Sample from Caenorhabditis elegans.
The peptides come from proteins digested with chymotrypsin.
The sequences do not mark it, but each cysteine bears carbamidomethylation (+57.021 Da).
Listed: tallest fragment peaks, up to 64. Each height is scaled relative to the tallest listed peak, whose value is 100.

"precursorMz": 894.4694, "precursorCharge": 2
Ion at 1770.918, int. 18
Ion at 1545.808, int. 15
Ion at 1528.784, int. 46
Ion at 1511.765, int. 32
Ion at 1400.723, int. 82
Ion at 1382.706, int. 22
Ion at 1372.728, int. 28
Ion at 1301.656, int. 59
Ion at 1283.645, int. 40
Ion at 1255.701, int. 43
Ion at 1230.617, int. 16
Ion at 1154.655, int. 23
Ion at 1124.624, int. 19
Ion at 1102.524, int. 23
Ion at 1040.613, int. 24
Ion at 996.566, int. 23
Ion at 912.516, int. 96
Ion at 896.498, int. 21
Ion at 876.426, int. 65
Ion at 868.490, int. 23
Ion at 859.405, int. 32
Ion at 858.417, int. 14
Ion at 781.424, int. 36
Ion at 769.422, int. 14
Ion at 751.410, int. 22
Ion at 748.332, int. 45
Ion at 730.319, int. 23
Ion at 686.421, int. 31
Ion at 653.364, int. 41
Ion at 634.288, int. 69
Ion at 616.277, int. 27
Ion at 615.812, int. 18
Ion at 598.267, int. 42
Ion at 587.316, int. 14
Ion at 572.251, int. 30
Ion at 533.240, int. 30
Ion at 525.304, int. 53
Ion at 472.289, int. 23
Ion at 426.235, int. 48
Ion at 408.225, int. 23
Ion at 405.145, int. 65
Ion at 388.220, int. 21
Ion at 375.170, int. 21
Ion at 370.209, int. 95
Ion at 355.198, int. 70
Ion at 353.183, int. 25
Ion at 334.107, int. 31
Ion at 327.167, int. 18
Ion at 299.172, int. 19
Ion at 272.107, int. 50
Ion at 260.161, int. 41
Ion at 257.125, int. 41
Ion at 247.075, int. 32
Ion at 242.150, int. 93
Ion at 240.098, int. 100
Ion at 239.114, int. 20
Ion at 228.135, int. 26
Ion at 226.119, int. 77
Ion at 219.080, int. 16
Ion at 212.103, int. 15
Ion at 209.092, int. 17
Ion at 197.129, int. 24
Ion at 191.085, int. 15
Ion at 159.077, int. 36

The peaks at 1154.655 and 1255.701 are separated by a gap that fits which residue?
They sit 101.046 apart, and that matches threonine (T) (residue mass 101.048).

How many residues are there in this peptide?
Residues: 16.

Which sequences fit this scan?
- ASMDKTNKPEKAVQQL 0.99

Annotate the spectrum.
y2+	260.161
y3+	388.220
y6+	686.421
y8+	912.516
y9+	1040.613
y10+	1154.655
y11+	1255.701
b2+	159.077
b4+	405.145
b5+	533.240
b6+	634.288
b7+	748.332
b8+	876.426
b10+	1102.524
b11+	1230.617
b11++	615.812
b12+	1301.656
b13+	1400.723
b14+	1528.784
y2-H2O+	242.150
y3-H2O+	370.209
b3-H2O+	272.107
b6-H2O+	616.277
b7-H2O+	730.319
b8-H2O+	858.417
b8-NH3+	859.405
b12-H2O+	1283.645
b13-H2O+	1382.706
b14-NH3+	1511.765
a13+	1372.728
internal-SM-CO	191.085
internal-SM	219.080
internal-VQ	228.135
internal-MD	247.075
internal-QQ	257.125
internal-AVQ	299.172
internal-SMD	334.107
internal-KPE	355.198
internal-MDK	375.170
internal-PEKA	426.235
internal-KTNK	472.289
internal-PEKAV	525.304
internal-PEKAVQ	653.364

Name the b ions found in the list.
b2, b4, b5, b6, b7, b8, b10, b11, b12, b13 and b14.

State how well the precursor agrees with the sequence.
By calculation the m/z is 894.4696, which means an error of -0.3 ppm.